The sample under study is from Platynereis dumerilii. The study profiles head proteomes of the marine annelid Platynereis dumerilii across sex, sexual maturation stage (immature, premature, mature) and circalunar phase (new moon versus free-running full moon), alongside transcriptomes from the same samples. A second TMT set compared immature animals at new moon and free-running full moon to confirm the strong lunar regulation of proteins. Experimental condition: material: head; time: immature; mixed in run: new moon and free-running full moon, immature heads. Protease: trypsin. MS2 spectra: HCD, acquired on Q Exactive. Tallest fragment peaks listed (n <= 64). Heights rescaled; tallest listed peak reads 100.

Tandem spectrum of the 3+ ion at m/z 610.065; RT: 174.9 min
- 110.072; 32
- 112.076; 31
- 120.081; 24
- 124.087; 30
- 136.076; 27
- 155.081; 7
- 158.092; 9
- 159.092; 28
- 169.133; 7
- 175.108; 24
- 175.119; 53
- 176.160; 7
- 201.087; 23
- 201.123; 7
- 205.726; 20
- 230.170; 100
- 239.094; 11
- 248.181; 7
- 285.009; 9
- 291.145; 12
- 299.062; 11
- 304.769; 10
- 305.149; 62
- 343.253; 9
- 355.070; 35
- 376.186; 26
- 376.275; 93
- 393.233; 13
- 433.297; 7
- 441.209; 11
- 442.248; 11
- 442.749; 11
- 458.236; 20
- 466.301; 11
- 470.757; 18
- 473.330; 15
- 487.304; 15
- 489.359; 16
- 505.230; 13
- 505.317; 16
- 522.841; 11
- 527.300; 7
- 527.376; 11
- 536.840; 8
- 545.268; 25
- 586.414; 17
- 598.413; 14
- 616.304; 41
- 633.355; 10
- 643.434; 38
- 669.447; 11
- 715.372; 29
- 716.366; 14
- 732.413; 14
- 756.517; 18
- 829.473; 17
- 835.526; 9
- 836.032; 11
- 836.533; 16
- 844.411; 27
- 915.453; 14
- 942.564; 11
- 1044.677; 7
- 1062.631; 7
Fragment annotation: 136.08 immonium Y, 230.17 whole tag, 376.28 y1, 393.23 b1, 489.36 y2, 536.84 b7 2+, 586.41 y3, 633.36 b3-NH3, 643.43 y4, 756.52 y5, 829.47 b5-NH3, 942.56 b6-NH3
Top candidate: [TMT6plex]-YTRPVIILGPLK[TMT6plex] - almost certain
Elemental formula: C82[13C]8H152N18[15N]2O19
Theoretical neutral mass: 1827.1752 Da
Measured neutral mass: 1827.173 Da
Order not fixed by the main ion series: T2-I7